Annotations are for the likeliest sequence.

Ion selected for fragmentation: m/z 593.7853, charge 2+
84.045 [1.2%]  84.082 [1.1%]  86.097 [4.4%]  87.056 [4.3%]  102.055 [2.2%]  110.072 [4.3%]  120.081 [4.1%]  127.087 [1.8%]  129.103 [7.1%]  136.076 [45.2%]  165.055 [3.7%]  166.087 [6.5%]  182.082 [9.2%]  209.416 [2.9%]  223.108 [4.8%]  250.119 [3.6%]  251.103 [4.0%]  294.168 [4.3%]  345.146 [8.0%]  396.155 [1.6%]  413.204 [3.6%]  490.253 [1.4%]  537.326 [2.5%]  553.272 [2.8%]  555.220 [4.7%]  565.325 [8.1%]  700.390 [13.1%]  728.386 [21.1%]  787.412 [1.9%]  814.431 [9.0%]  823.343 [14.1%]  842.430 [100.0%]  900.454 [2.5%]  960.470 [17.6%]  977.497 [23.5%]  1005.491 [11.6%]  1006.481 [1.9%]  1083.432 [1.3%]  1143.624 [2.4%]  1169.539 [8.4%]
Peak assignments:
* 86.097 = Imm-L/I
* 87.056 = Imm-N
* 110.072 = Imm-H
* 136.076 = Imm-Y
* 182.082 = y(1)
* 294.168 = b(2)
* 345.146 = y(2)
* 413.204 = b(7)-NH3²⁺
* 537.326 = a(5)
* 565.325 = b(5)
* 700.390 = a(6)
* 728.386 = b(6)
* 814.431 = a(7)
* 842.430 = b(7)
* 977.497 = a(8)
* 1005.491 = b(8)
Top candidate: HRTGLYNYY
Reliability: firm
Other possibilities: none close
PTMs: none
Precursor error: -0.6 ppm
Explained intensity: 72%
Bond coverage: 5 of 8
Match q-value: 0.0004
Source protein: Serpin H1 (SERPINH1, P50454)
Protein positions: 238-246
Species: Homo sapiens
Residues whose order the peaks leave open: H1-R2, T3-L5

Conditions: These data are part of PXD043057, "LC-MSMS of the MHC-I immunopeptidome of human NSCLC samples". The sample is from Homo sapiens. Experimental condition: material: lung tumor tissue; clinical group: non-small cell lung carcinoma; extract: MHC class I immunoprecipitation (W6/32), eluted peptides. Was there a digestion step? No, the peptides were measured without protease treatment. Measurements were performed with orbitrap as the instrument.